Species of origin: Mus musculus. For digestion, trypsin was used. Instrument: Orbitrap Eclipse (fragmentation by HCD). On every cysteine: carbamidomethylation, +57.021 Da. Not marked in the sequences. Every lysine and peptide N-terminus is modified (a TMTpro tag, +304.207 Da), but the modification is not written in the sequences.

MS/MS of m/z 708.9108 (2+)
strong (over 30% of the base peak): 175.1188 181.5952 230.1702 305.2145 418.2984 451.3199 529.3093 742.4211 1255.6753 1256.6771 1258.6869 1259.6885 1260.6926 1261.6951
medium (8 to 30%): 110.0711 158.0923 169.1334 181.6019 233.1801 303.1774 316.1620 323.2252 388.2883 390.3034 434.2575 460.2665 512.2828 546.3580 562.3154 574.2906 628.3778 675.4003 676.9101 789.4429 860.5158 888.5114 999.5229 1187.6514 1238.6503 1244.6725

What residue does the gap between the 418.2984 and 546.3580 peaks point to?
A difference of 128.0596 is observed; it matches glutamine (Q), residue mass 128.0586.

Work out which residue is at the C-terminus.
R, that is, arginine.

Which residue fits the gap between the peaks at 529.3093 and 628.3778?
The spacing comes out at 99.0685. That corresponds to valine (V), residue mass 99.0684.

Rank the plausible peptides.
IQENVPVGTR - 99%

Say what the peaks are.
158.0923 -> y1-NH3, 175.1188 -> y1, 305.2145 -> cleaved tag, 316.1620 -> y3-NH3, 390.3034 -> a1, 418.2984 -> b1, 512.2828 -> y5-NH3, 529.3093 -> y5, 546.3580 -> b2, 628.3778 -> y6, 675.4003 -> b3, 742.4211 -> y7, 789.4429 -> b4, 860.5158 -> a5, 888.5114 -> b5, 999.5229 -> y9

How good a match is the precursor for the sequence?
The m/z calculates to 708.9101, so the error is +0.9 ppm.

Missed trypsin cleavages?
No missed sites.